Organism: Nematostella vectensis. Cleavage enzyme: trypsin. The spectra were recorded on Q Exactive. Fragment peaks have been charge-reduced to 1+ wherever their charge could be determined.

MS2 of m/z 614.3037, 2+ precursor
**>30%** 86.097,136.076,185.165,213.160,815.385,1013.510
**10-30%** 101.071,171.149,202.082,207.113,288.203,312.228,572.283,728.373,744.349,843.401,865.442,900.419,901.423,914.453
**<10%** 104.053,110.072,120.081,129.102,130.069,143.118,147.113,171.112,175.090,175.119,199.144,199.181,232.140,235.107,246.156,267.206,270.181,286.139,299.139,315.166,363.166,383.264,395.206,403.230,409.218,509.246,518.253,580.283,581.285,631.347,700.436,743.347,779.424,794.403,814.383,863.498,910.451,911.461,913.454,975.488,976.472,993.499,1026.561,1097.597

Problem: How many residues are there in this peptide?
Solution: 10 residues in total.

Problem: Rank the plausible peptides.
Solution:
1. AYQAYLDDLR (0.99)

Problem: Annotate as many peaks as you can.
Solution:
86.097  Imm-L/I
136.076  Imm-Y
207.113  a2
101.071  Imm-Q
288.203  y2
865.442  y7
794.403  y6
175.119  y1
631.347  y5
235.107  b2
993.499  y8
975.488  y8-H2O
363.166  b3
976.472  y8-NH3
518.253  y4
403.230  y3